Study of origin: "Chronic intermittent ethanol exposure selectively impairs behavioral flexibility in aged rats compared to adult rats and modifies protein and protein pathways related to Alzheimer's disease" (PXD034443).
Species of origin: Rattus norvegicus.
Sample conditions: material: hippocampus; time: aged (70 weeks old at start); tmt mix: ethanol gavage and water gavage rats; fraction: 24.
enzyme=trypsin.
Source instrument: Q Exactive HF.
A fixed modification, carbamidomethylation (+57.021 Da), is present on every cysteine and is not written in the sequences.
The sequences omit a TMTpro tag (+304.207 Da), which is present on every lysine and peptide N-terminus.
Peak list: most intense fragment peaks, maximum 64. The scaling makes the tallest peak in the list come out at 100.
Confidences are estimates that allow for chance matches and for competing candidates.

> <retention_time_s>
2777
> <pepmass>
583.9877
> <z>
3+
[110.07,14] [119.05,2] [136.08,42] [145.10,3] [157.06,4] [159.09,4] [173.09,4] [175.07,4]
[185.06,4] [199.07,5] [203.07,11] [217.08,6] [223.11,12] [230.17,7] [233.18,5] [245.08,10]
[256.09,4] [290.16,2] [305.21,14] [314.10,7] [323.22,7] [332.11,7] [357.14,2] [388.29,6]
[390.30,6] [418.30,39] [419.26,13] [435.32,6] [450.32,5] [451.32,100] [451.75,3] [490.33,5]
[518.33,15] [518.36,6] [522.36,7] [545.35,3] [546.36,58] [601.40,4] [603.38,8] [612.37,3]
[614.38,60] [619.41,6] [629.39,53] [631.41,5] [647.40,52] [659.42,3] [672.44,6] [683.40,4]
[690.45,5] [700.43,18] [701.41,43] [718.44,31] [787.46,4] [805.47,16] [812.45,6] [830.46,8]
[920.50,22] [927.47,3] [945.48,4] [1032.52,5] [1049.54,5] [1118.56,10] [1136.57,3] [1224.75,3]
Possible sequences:
* LQTASDESYK, near certain
Modified residues: only the fixed ones | Monoisotopic mass: 1748.9442 Da | Mass error: -1.7 ppm | Explained intensity: 81% | Bond coverage: 9 of 9 | Precursor neutral mass: 1748.941 Da
Peak identities: 136.08 [immonium Y], 145.10 [int. TA-CO], 173.09 [int. TA], 175.07 [int. SD-CO], 185.06 [int. SD-H2O], 199.07 [int. ES-H2O], 203.07 [int. SD], 217.08 [int. ES], 245.08 [int. DE], 305.21 [whole tag], 314.10 [int. SDE-H2O], 332.11 [int. SDE], 390.30 [a(1)], 418.30 [b(1)], 451.32 [y(1)], 518.36 [a(2)], 546.36 [b(2)], 614.38 [y(2)], 619.41 [a(3)], 629.39 [b(3)-H2O], 647.40 [b(3)], 683.40 [y(3)-H2O], 690.45 [a(4)], 700.43 [b(4)-H2O], 701.41 [y(3)], 718.44 [b(4)], 787.46 [b(5)-H2O], 805.47 [b(5)], 812.45 [y(4)-H2O], 830.46 [y(4)], 920.50 [b(6)], 927.47 [y(5)-H2O], 945.48 [y(5)], 1032.52 [y(6)], 1049.54 [b(7)], 1118.56 [b(8)-H2O], 1136.57 [b(8)]